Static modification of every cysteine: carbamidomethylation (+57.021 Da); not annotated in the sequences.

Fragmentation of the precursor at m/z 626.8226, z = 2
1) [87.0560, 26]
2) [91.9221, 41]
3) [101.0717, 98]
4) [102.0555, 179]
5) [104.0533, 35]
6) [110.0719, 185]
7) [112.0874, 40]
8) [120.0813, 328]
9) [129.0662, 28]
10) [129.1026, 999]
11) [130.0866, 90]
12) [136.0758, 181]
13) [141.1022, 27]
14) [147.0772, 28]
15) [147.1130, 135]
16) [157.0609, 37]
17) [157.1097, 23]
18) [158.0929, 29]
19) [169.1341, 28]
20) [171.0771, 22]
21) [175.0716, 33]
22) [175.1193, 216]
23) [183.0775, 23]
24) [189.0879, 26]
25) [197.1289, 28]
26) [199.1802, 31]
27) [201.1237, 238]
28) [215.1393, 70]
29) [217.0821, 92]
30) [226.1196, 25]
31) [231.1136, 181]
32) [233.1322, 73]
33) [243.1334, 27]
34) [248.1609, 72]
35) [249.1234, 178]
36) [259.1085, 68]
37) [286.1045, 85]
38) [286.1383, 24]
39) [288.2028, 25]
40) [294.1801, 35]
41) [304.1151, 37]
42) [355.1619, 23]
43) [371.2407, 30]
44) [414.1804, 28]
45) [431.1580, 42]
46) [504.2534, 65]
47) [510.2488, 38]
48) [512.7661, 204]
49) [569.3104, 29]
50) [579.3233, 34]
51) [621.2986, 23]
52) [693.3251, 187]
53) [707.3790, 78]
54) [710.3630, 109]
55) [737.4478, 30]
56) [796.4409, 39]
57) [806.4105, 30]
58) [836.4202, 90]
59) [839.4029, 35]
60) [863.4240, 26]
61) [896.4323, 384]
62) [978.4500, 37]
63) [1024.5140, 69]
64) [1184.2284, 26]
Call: DIKGESLFMGR
Probability correct: 0.99
Taxon: Mus musculus; Order not shown by the fragments: S6-L7, F8-G10
Peak identities: 102.0555 [immonium E], 104.0533 [immonium M], 112.0874 [immonium R-NH3], 120.0813 [immonium F], 157.1097 [y1-H2O], 158.0929 [y1-NH3], 175.1193 [y1], 201.1237 [a2], 504.2534 [y9-NH3++], 510.2488 [y4], 512.7661 [y9++], 569.3104 [y10++], 693.3251 [y6-NH3], 710.3630 [y6], 839.4029 [y7], 896.4323 [y8], 1024.5140 [y9]

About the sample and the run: The analysed material came from Mus musculus. Sample conditions: strain: GAN-KP gastric cancer cells; material: extracellular vesicles from conditioned medium. Enzymatic digestion was performed using trypsin. MS/MS acquired on Q Exactive.